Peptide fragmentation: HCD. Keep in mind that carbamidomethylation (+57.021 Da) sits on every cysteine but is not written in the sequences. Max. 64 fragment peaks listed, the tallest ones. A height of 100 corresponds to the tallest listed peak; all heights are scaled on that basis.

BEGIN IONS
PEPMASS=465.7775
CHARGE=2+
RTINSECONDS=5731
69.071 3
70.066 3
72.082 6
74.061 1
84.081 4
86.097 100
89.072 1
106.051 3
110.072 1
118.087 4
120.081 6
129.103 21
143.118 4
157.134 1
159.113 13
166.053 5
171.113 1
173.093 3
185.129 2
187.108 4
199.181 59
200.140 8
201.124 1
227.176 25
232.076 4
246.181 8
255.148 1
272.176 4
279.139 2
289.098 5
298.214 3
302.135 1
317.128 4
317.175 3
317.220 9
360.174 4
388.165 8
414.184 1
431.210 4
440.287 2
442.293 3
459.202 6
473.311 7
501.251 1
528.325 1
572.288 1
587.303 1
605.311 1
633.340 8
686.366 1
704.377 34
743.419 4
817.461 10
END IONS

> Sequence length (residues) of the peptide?
The peptide is 9 residues long.

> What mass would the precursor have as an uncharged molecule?
Taking the proton mass 1.00728 off the m/z and then multiplying by 2 gives 929.540 Da.

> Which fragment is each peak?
{"y1 +V": 118.087, "y2 +K": 246.181, "y3 +A": 317.220, "y5 +GV": 473.311, "y6 +C": 633.340, "y6++": 317.175, "y7 +A": 704.377, "y8 +L": 817.461, "b2 +IL": 227.176, "b3 +A": 298.214, "a2": 199.181, "int(VA-CO)": 143.118, "int(LA-CO)": 157.134, "int(VA)": 171.113, "int(LA)": 185.129, "int(AK)": 200.140, "int(AC)": 232.076, "int(ACG)": 289.098, "int(CGV)": 317.128, "int(ACGV)": 388.165, "Imm-V": 72.082, "Imm-K-NH3": 84.081, "Imm-L/I": 86.097}

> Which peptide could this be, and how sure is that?
1. ILACGVAKV	99%

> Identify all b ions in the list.
b2 and b3.